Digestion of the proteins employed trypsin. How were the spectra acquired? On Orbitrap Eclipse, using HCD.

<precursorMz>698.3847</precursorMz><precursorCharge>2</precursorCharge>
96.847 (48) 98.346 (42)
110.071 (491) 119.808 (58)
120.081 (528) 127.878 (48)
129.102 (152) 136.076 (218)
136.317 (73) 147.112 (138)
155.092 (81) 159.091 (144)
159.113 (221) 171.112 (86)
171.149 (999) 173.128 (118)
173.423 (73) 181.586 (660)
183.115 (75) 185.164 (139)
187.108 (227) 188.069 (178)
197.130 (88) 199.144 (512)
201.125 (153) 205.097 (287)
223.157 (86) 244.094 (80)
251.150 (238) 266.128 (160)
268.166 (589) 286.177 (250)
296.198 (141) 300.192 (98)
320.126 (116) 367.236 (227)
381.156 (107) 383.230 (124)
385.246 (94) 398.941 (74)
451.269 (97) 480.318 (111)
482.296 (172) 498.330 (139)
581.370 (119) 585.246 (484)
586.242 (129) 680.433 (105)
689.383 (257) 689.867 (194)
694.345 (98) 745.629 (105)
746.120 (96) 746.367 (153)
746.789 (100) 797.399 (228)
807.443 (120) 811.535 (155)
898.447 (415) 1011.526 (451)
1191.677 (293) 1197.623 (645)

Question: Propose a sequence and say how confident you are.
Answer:
1) VVSVLTVLHQDW: 99%

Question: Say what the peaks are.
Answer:
171.149 a2
1197.623 y10
268.166 b3-H2O
199.144 b2
110.071 imm. H
585.246 y4
1011.526 y8
898.447 y7
1191.677 b11
205.097 y1
689.383 parent-H2O++
286.177 b3
251.150 int. LH
797.399 y6
367.236 b4-H2O
187.108 int. VS
159.113 int. VS-CO
689.867 parent-NH3++
266.128 int. HQ
811.535 b8
201.125 int. TV
159.091 imm. W
498.330 b5
581.370 b6-H2O
173.128 int. TV-CO
320.126 y2
480.318 b5-H2O
381.156 int. HQD
680.433 b7-H2O
300.192 int. SVL
451.269 int. TVLH
385.246 b4
223.157 int. LH-CO
244.094 int. QD
183.115 int. TV-H2O

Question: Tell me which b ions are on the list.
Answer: b2, b3, b4, b5, b8 and b11.

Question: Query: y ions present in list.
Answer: y1, y2, y4, y6, y7, y8 and y10.

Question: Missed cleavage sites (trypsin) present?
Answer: Missed sites: 0.